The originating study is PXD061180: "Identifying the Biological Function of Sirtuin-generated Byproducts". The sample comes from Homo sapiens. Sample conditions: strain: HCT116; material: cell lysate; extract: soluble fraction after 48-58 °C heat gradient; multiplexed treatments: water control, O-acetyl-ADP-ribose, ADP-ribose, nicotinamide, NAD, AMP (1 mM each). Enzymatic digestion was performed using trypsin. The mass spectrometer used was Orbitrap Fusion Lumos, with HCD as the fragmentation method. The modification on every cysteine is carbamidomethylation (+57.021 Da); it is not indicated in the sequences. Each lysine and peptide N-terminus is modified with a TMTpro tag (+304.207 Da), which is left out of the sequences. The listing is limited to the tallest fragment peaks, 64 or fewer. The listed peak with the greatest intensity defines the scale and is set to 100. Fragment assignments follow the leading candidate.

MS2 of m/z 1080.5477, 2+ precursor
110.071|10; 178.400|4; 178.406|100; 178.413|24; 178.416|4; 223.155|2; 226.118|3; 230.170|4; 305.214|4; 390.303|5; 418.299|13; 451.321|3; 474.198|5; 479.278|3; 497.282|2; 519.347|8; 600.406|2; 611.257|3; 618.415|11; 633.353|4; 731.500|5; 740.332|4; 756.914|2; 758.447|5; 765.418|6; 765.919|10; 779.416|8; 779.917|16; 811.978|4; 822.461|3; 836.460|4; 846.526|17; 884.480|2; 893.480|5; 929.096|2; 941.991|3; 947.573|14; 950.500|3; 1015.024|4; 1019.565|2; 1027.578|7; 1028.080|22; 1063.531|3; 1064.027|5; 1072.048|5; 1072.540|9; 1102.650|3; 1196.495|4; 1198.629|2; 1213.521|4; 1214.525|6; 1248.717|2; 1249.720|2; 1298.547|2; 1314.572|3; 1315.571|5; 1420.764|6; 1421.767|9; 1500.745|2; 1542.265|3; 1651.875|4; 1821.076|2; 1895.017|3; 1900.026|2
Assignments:
ion	m/z
immonium H	110.071
tag ion	305.214
a1	390.303
b1	418.299
internal PGFGD	474.198
b2	519.347
b3-H2O	600.406
internal PGFGDH	611.257
b3	618.415
b4	731.500
y6	740.332
b12 2+	779.416
b5	846.526
b6	947.573
y11-NH3	1196.495
y11	1213.521
y11 M+1	1214.525
b9	1248.717
b9 M+1	1249.720
y12	1314.572
b11	1420.764
b11 M+1	1421.767
Candidates, best first:
1. LTVIDTPGFGDHINNEN (confident)
Mods: only the fixed ones; Molecular formula: C88[13C]7H147N23[15N]2O32; Calculated monoisotopic mass: 2159.0820 Da; Mass error: -0.5 ppm; Share of listed intensity explained: 32%; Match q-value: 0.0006; Protein match: Septin-9 (SEPTIN9, Q9UHD8); Specificity: one end was not made by the enzyme